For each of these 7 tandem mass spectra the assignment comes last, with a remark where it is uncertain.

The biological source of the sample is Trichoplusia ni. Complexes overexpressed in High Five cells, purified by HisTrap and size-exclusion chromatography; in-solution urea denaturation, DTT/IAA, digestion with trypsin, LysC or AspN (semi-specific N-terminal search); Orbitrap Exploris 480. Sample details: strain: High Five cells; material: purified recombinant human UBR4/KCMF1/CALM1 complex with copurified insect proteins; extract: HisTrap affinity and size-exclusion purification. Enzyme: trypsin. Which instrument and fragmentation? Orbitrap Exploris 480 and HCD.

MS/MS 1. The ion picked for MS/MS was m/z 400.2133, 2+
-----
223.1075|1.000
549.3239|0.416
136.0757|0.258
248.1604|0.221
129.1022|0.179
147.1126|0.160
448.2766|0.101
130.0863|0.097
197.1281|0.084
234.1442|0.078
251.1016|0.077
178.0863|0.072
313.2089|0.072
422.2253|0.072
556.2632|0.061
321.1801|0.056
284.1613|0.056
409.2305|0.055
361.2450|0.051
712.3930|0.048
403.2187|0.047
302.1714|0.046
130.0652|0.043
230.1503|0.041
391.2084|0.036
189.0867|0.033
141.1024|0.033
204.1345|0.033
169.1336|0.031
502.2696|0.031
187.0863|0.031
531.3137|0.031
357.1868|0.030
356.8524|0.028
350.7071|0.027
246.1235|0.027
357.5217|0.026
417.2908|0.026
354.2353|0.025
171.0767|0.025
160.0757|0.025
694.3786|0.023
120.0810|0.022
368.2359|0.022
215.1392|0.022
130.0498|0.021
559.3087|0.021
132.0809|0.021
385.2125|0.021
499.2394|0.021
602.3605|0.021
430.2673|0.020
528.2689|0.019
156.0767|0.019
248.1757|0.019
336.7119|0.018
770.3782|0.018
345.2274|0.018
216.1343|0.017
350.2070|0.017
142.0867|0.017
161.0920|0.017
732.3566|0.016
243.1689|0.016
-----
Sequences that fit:
1. SYTSLTK: high, 95%
PTMs: none
Precursor mass error: -0.4 ppm
Intensity explained: 71%
Source protein: Gastrula zinc finger protein xFG20-1-like isoform X2 (LOC113505463, A0A7E5WUL1)
Measured neutral mass: 798.412 Da
Annotation: 147.1126 y1+ +K | 248.1604 y2+ +T | 361.2450 y3+ +L | 448.2766 y4+ +S | 549.3239 y5+ +T | 712.3930 y6+ +Y | 251.1016 b2+ +SY | 129.1022 y1-H2O+ | 130.0863 y1-NH3+ | 230.1503 y2-H2O+ | 430.2673 y4-H2O+ | 531.3137 y5-H2O+ | 694.3786 y6-H2O+ | 223.1075 a2+ | 391.2084 precursor-H2O++ | 161.0920 int. TS-CO | 171.0767 int. TS-H2O | 189.0867 int. TS | 197.1281 int. LT-H2O | 215.1392 int. LT | 284.1613 int. TSL-H2O | 302.1714 int. TSL | 403.2187 int. TSLT | 136.0757 immonium Y

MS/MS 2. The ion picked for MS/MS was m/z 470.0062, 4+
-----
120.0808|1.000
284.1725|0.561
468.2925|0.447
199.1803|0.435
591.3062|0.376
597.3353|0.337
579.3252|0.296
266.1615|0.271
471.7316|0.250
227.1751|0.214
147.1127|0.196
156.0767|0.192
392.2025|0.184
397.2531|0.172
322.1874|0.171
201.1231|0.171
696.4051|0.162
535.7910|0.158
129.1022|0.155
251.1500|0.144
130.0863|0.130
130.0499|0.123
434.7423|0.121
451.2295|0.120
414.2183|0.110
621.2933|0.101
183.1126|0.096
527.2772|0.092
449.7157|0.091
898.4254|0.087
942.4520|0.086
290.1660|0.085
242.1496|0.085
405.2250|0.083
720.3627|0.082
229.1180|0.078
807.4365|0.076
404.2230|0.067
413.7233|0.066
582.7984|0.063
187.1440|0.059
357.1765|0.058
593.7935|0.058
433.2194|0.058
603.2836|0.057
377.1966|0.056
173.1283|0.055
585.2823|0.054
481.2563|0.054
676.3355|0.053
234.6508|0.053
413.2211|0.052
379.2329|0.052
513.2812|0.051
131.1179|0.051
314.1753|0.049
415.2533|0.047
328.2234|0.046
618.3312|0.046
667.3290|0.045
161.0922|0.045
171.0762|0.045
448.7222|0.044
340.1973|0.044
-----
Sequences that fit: not identified
Measured neutral mass: 1875.996 Da

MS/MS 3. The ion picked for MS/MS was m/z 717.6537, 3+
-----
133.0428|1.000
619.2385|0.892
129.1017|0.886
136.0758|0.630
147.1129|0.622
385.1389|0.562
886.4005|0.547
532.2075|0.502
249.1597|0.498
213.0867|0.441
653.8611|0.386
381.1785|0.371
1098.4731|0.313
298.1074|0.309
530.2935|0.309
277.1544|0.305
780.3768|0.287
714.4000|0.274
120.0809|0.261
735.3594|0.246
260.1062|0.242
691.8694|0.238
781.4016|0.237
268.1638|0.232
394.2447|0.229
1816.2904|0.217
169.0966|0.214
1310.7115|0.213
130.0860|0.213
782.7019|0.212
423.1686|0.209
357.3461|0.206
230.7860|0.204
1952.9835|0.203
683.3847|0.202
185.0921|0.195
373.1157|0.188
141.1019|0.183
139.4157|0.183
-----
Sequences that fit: unassigned
Measured neutral mass: 2149.939 Da

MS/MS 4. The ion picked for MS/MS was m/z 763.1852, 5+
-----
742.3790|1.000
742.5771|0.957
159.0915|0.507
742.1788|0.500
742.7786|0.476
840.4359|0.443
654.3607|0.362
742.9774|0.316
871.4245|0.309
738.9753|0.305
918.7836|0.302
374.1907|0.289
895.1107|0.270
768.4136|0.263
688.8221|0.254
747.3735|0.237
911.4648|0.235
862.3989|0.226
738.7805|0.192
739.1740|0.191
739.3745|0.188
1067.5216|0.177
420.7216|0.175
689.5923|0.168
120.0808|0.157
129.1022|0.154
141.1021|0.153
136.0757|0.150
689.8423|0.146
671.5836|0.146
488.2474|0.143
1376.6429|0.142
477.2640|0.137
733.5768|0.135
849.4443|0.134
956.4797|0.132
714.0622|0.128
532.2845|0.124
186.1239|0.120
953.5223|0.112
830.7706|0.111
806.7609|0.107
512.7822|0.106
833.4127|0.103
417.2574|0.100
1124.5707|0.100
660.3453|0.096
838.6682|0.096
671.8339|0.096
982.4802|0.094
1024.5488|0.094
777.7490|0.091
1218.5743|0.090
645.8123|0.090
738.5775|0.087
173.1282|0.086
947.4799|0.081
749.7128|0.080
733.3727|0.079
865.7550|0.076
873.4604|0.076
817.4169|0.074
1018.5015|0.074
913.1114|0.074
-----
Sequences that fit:
1. K(gg)GNSPLWLAANGGHLAVVEMLYSAGADIDSQDNRK: low, 60%
Measured neutral mass: 3810.890 Da
Annotation: 417.2574 y3+ +NRK | 532.2845 y4+ +D | 660.3453 y5+ +Q | 747.3735 y6+ +S | 374.1907 y6++ | 862.3989 y7+ +D | 488.2474 y8++ +I | 1218.5743 y11+ +GAD | 1376.6429 y13+ +SA | 688.8221 y13++ | 129.1022 y1-H2O+ | 136.0757 immonium Y | 159.0915 immonium W

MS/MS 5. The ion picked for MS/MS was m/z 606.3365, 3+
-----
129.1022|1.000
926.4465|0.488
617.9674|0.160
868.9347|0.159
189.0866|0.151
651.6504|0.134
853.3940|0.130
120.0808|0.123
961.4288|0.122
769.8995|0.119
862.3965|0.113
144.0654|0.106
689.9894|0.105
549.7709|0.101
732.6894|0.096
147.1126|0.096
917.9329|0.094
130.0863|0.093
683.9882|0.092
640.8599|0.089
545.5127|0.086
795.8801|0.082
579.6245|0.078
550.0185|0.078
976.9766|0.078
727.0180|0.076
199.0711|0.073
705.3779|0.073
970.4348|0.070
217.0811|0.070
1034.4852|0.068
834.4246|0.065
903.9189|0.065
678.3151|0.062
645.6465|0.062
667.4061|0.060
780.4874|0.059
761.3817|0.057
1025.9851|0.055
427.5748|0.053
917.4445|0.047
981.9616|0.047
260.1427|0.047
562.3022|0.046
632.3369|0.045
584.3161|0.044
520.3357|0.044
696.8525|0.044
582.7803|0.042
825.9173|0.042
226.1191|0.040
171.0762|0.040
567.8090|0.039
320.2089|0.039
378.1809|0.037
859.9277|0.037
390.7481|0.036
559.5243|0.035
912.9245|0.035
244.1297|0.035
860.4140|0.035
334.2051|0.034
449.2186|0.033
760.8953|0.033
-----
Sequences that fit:
1. LRHLFLFNDVIAC(cam)AK: high, 90%
PTMs: carbamidomethylation on C13
Precursor mass error: +3.2 ppm
Intensity explained: 28%
Source protein: Active breakpoint cluster region-related protein (LOC113499010, A0A7E5W3B9)
Measured neutral mass: 1815.988 Da
Annotation: 147.1126 y1+ +K | 378.1809 y3+ +C(cam)A | 449.2186 y4+ +A | 562.3022 y5+ +I | 520.3357 b4+ | 667.4061 b5+ +F | 334.2051 b5++ | 780.4874 b6+ +L | 390.7481 b6++ | 129.1022 y1-H2O+ | 130.0863 y1-NH3+ | 120.0808 immonium F

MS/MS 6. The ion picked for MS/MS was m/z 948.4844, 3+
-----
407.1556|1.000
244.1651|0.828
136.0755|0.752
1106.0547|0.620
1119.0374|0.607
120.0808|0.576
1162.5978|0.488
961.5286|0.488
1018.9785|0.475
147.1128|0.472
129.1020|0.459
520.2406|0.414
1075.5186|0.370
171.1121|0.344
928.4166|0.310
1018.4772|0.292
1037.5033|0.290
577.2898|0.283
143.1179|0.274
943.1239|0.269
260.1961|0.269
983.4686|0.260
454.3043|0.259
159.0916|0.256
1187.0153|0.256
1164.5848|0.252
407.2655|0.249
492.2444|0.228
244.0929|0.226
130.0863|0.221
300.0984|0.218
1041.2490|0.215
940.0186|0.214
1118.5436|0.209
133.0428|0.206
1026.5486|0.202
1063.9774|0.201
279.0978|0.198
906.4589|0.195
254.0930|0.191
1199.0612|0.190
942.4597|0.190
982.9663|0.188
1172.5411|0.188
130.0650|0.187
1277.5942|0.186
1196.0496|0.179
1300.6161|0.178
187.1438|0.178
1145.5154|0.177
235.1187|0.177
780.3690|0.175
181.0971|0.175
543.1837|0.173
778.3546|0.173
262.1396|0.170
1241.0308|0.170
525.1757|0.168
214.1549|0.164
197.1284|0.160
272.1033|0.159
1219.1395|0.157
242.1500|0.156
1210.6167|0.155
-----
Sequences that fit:
1. YDQIIC(cam)EPTSNLVIERNYIDFIK: high, 90%
PTMs: carbamidomethylation on C6
Precursor mass error: +3.6 ppm
Intensity explained: 38%
Source protein: Uncharacterized protein LOC113496305 (LOC113496305, A0A7E5VSC8)
Measured neutral mass: 2842.431 Da
Annotation: 147.1128 y1+ +K | 260.1961 y2+ +I | 407.2655 y3+ +F | 961.5286 y16++ | 1106.0547 y18++ +C(cam)E | 1162.5978 y19++ +I | 1219.1395 y20++ +I | 279.0978 b2+ +YD | 407.1556 b3+ +Q | 520.2406 b4+ +I | 129.1020 y1-H2O+ | 130.0863 y1-NH3+ | 1210.6167 y20-NH3++ | 492.2444 a4+ | 120.0808 immonium F | 133.0428 immonium C(cam) | 136.0755 immonium Y

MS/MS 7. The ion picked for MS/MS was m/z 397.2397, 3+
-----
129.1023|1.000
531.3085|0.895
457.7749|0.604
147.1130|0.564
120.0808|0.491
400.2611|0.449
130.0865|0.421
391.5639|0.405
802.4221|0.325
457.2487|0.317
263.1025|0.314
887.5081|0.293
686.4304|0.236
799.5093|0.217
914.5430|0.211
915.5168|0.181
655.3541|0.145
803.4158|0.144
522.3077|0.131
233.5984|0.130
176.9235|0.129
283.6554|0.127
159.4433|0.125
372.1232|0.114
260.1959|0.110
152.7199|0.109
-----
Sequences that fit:
1. KFDIARAQIK: very high, 98%
PTMs: none
Precursor mass error: -0.5 ppm
Intensity explained: 78%
Source protein: Mediator of RNA polymerase II transcription subunit 9 (LOC113504529, A0A7E5WPH9)
Measured neutral mass: 1188.697 Da
Annotation: 147.1130 y1+ +K | 260.1959 y2+ +I | 686.4304 y6+ | 799.5093 y7+ +I | 400.2611 y7++ | 914.5430 y8+ +D | 457.7749 y8++ | 531.3085 y9++ +F | 522.3077 b9++ | 129.1023 y1-H2O+ | 130.0865 y1-NH3+ | 457.2487 b8-NH3++ | 391.5639 precursor-NH3+++ | 263.1025 int. FD | 120.0808 immonium F